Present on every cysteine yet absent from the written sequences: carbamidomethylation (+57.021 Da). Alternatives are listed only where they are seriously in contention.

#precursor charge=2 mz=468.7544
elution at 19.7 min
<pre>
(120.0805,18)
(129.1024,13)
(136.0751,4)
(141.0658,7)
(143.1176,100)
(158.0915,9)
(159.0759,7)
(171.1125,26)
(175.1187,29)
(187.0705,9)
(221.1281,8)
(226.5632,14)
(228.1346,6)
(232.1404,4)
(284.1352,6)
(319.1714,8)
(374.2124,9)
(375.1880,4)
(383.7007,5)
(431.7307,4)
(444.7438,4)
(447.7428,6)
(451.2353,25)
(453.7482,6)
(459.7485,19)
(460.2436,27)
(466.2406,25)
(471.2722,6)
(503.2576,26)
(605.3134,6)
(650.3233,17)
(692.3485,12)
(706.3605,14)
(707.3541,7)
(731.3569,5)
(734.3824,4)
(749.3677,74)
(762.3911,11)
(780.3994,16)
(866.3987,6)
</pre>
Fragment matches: 120.0805 = Imm-F, 158.0915 = y1-NH3, 175.1187 = y1, 228.1346 = int. GLG, 319.1714 = y3, 459.7485 = precursor-H2O++, 460.2436 = precursor-NH3++, 466.2406 = y4, 471.2722 = b5, 762.3911 = b8, 780.3994 = y8
Putative peptide: RGLGSFGSR
ID confidence: almost certain
Chemical formula: C39H65N15O12
Monoisotopic mass: 935.4937 Da
Bonds covered: 4 of 8
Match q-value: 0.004
Precursor neutral mass: 935.494 Da
Stretches of unproven order: G2-S5, G7-S8

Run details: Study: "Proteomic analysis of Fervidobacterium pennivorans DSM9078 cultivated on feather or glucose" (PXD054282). The sample was taken from Fervidobacterium pennivorans DSM 9078. Conditions of this sample: strain: DSM 9078; genome: CP003260. Protease used: trypsin. Recorded on Orbitrap Exploris 480.